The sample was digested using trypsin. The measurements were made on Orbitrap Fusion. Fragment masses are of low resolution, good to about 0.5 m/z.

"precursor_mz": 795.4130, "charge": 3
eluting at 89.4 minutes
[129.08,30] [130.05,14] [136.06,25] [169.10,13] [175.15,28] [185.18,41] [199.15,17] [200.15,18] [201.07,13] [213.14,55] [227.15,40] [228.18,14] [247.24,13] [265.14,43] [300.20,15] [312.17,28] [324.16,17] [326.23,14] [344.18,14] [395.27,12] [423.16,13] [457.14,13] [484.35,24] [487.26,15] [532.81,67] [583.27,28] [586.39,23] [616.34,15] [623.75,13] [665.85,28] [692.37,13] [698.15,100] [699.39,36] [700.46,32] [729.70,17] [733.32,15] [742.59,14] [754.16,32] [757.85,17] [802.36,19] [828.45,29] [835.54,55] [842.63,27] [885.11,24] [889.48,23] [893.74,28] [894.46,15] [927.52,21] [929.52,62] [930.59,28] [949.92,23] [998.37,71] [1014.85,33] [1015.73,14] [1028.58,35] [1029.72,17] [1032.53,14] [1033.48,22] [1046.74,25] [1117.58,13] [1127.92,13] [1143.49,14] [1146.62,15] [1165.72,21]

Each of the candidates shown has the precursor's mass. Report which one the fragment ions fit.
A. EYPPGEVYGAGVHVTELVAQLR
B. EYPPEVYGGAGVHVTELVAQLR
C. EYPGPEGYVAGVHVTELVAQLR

EYPPEVYGGAGVHVTELVAQLR, labeled B.

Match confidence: 0.99
Annotation:
| m/z | ion |
|---|---|
| 175.15 | y_1 |
| 487.26 | y_4 |
| 586.39 | y_5 |
| 699.39 | y_6 |
| 828.45 | y_7 |
| 929.52 | y_8 |
| 1028.58 | y_9 |
| 1165.72 | y_10 |
| 583.27 | y_10^2 |
| 754.16 | y_15^2 |
| 835.54 | y_16^2 |
| 885.11 | y_17^2 |
| 998.37 | y_19^2 |
| 665.85 | y_19^3 |
| 1046.74 | y_20^2 |
| 698.15 | y_20^3 |
| 616.34 | b_5 |
| 265.14 | a_2 |
| 949.92 | b_18^2 or y_18^2 |
| 136.06 | imm(Y) |
| 930.59 | y_8+i |
| 1029.72 | y_9+i |